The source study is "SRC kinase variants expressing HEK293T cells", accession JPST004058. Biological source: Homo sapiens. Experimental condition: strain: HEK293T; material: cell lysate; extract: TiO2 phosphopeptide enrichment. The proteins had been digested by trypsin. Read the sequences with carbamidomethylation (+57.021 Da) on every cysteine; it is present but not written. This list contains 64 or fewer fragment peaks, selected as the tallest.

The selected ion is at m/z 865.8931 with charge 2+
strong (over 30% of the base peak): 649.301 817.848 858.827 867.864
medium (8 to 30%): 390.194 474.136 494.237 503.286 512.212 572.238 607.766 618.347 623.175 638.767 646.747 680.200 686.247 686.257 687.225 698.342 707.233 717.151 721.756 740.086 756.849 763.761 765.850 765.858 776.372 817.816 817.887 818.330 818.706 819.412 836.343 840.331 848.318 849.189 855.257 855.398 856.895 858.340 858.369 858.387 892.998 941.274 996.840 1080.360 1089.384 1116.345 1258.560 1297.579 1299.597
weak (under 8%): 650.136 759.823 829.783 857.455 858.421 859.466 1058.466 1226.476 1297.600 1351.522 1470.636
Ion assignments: 390.19 -> y3 | 503.29 -> y4 | 765.85 -> y12^2 | 572.24 -> b5 | 1470.64 -> b12 | 756.85 -> y12-H2O^2 | 856.90 -> precursor-H2O^2
Proposed sequence: AEQQDS(+79.97)GRLYLENK
Reliability: 70%
Next best: AEQQDSGRLY(+79.97)LENK, probability 20%
The fragments leave the site open.
Taxon: Homo sapiens